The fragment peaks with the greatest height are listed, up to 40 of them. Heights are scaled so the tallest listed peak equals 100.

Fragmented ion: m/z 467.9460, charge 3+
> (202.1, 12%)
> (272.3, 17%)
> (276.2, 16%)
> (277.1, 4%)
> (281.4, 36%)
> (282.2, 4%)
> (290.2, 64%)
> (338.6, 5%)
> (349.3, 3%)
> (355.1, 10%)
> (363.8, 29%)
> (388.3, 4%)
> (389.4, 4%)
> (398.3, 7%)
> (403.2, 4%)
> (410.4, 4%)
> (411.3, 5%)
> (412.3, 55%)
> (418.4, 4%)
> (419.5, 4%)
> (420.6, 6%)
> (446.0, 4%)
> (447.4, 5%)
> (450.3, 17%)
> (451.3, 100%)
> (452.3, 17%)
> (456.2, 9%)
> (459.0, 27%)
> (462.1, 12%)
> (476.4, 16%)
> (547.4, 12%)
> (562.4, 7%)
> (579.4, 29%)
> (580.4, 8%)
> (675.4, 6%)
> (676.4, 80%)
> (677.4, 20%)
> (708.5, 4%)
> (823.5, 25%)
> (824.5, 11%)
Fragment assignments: y1 at 451.3 | y4-NH3 at 823.5 | y1 M+1 at 452.3 | b6 2+ at 476.4 | precursor-H2O 3+ at 462.1 | y4-NH3 M+1 at 824.5 | y5 2+ at 456.2 | b4 at 675.4 | y5-H2O 2+ at 447.4
Interpretation: (+304.21)-ADALFEK(+304.21) (more likely than not)

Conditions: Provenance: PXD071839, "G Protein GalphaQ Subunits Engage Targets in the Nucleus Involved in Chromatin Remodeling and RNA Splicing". The analysed material came from Homo sapiens. Sample conditions: strain: HEK293A; material: cells; extract: streptavidin pulldown of biotinylated proteins; multiplexed conditions: Galphaq(Q209L)-TurboID, Galphaq(wild type)-TurboID, TurboID-CaaX control. Proteolytic enzyme: trypsin. Measured on Orbitrap Fusion (CID). The fragment scans are low resolution (about ±0.5 m/z).